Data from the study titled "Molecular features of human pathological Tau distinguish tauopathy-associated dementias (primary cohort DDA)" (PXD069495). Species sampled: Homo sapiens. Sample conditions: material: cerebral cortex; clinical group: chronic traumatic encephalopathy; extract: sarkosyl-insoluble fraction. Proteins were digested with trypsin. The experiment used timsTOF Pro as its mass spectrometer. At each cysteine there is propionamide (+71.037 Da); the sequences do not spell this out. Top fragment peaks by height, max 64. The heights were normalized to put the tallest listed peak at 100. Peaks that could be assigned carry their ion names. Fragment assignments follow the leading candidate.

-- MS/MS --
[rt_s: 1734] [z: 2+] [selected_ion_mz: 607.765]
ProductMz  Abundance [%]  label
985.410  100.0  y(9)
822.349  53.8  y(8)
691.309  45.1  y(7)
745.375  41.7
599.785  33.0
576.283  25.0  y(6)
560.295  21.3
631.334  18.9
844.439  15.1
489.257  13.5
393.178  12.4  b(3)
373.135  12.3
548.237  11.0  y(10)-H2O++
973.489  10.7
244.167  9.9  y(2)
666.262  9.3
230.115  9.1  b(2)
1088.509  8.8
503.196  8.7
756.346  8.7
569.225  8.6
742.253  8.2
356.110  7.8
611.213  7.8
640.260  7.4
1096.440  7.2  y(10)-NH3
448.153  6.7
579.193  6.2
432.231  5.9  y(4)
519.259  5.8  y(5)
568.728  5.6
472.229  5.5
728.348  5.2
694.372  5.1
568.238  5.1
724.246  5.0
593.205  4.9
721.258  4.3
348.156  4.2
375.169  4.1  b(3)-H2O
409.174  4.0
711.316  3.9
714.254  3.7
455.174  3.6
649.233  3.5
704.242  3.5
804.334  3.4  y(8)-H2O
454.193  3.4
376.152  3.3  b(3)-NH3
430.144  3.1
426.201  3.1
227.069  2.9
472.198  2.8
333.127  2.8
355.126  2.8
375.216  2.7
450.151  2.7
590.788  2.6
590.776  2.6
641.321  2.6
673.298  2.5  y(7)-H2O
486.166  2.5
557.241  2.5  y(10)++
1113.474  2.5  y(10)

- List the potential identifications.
  TQYMDGSGMPK
Match confidence: almost certain
Alternatives: none

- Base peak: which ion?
  What appears at m/z 985.410 is y(9), namely the last 9 residues (YMDGSGMPK), charge 1+.

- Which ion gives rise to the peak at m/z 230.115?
  m/z 230.115 is labelled b(2), which refers to the first 2 residues (TQ), charge 1+.